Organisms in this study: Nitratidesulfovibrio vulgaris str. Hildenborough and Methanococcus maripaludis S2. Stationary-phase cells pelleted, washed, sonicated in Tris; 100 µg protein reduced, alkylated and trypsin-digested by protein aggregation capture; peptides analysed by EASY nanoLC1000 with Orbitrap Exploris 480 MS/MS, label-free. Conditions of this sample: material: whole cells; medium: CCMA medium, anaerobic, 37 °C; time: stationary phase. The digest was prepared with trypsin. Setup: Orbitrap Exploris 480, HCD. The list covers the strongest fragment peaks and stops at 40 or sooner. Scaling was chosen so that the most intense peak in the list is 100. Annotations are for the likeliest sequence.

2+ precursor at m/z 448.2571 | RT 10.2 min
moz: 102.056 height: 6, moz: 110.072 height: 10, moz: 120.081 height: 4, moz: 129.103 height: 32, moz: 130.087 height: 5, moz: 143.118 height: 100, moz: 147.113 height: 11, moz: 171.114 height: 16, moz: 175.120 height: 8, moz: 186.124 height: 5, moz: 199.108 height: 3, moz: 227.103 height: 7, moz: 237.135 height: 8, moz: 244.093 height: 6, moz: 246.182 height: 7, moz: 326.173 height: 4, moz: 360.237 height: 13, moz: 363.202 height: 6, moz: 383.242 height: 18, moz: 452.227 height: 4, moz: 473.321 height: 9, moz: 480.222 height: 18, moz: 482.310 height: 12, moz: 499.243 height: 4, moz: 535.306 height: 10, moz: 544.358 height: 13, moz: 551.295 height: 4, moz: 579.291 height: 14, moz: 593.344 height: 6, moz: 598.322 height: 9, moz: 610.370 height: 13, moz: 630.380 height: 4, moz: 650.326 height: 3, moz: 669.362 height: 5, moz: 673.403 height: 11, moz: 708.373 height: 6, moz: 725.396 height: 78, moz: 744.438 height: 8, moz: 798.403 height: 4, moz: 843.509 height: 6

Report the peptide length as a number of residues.
8 residues long.

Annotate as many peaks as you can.
y1 147.113; y2 246.182; y3 383.242; y4 482.310; y5 610.370; y6 725.396; y6++ 363.202; b2 171.114; b6 650.326; y1-H2O 129.103; y1-NH3 130.087; y5-NH3 593.344; y6-NH3 708.373; a2 143.118; internal VH 237.135; internal DQ 244.093; internal DQVH 480.222; immonium H 110.072

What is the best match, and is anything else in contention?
{"GIDQVHVK": "99%"}

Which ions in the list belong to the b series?
b2 and b6.

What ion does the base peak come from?
That peak, m/z 143.118, is a2: the first 2 residues (GI), charge 1+, minus CO.